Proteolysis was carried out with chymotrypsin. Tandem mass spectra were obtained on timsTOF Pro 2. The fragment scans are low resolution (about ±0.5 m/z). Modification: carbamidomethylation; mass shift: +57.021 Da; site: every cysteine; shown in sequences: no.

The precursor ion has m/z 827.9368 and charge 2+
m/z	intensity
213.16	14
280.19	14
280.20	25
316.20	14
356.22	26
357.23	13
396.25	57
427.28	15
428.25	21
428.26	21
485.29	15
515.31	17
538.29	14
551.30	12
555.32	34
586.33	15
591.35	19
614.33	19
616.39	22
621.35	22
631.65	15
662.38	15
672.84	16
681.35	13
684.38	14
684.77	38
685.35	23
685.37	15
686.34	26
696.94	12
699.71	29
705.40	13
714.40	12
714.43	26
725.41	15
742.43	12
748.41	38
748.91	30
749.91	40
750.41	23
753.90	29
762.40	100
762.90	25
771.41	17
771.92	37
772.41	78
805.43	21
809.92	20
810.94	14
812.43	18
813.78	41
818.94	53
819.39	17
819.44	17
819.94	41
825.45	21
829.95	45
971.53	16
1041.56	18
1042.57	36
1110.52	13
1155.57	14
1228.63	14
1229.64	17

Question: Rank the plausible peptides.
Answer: GVASVAEKTKEQASHL
Confidence: 99%

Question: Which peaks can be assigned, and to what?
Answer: [(356.22, "y3"), (396.25, "b5-H2O"), (427.28, "y4"), (485.29, "b6"), (538.29, "y5-NH3"), (555.32, "y5"), (614.33, "b7"), (621.35, "y11++"), (684.38, "y6"), (714.40, "y13++ or a8"), (725.41, "b8-NH3"), (742.43, "b8"), (749.91, "y14++"), (762.40, "b15++"), (812.43, "y7"), (818.94, "parent-H2O++"), (825.45, "b9-H2O"), (971.53, "b10"), (1041.56, "y9"), (1228.63, "b12")]

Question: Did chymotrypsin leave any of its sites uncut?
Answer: None.

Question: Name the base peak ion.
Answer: The ion b15++ accounts for m/z 762.40: the first 15 residues (GVASVAEKTKEQASH), charge 2+.